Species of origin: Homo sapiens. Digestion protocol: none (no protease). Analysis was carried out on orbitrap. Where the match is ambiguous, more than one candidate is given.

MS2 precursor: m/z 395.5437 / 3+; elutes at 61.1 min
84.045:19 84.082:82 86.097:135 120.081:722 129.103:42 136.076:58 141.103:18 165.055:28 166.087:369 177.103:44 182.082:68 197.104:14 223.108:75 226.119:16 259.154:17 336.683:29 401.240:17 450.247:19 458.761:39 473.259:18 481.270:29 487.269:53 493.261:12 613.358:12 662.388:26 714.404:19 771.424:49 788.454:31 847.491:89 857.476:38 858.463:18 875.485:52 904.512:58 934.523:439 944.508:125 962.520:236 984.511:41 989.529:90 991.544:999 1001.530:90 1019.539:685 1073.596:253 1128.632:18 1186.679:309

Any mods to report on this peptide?
No.

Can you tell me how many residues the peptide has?
11 residues long.

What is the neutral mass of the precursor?
Neutral mass: 1183.609 Da; formula: (m/z − 1.00728) × 3.

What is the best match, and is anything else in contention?
GRFRLTGSSGF, probability 99%

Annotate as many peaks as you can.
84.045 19 unassigned
84.082 82 unassigned
86.097 135 immonium L/I
120.081 722 immonium F
129.103 42 unassigned
136.076 58 unassigned
141.103 18 unassigned
165.055 28 unassigned
166.087 369 y1+
177.103 44 unassigned
182.082 68 unassigned
197.104 14 b2-NH3+
223.108 75 y2+
226.119 16 unassigned
259.154 17 b4++
336.683 29 unassigned
401.240 17 unassigned
450.247 19 unassigned
458.761 39 unassigned
473.259 18 unassigned
481.270 29 unassigned
487.269 53 unassigned
493.261 12 unassigned
613.358 12 b5-NH3+
662.388 26 unassigned
714.404 19 b6-NH3+
771.424 49 b7-NH3+
788.454 31 b7+
847.491 89 a8+
857.476 38 b8-H2O+
858.463 18 b8-NH3+
875.485 52 b8+
904.512 58 unassigned
934.523 439 a9+
944.508 125 b9-H2O+
962.520 236 b9+
984.511 41 unassigned
989.529 90 unassigned
991.544 999 a10+
1001.530 90 b10-H2O+
1019.539 685 b10+
1073.596 253 unassigned
1128.632 18 unassigned
1186.679 309 unassigned